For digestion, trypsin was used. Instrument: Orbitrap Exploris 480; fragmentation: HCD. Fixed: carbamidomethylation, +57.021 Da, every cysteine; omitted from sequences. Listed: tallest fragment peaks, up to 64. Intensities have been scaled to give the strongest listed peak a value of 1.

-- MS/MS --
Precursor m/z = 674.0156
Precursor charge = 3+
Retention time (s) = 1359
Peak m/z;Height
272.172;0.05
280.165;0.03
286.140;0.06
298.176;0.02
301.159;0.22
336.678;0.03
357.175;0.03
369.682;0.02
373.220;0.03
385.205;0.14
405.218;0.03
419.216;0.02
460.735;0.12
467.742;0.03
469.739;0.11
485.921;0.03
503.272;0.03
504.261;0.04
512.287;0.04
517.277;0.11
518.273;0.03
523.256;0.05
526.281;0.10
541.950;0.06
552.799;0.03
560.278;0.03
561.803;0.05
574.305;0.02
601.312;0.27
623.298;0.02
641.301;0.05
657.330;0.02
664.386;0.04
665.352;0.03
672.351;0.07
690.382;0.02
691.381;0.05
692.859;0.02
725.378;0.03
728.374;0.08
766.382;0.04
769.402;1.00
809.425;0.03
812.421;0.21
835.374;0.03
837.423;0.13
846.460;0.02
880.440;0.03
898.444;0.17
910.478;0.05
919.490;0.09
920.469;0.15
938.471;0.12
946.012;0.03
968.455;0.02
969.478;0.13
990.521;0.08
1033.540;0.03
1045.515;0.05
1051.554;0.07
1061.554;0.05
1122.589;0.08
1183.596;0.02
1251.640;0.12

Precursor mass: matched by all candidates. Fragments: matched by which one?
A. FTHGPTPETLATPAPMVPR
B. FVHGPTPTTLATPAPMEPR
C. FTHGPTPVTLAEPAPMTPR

C.

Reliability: 99%
Explained peaks: 272.17 (y2), 280.17 (internal-TPV-18), 298.18 (internal-TPV), 301.16 (y5(2+)), 336.68 (y6(2+)), 369.68 (b7(2+)), 373.22 (y3), 385.21 (y7(2+)), 419.22 (b8(2+)), 460.74 (b9-18(2+)), 469.74 (b9(2+)), 504.26 (y4), 517.28 (b10-18(2+)), 526.28 (b10(2+)), 552.80 (b11-18(2+)), 561.80 (b11(2+)), 601.31 (y5), 623.30 (b6-18), 641.30 (b6), 672.35 (y6), 769.40 (y7), 809.43 (y16-17(2+)), 837.42 (b8), 880.44 (y8-18), 898.44 (y8), 910.48 (a9), 920.47 (b9-18), 938.47 (b9), 969.48 (y9), 1033.54 (b10-18), 1051.55 (b10), 1122.59 (b11), 1183.60 (y11), 1251.64 (b12)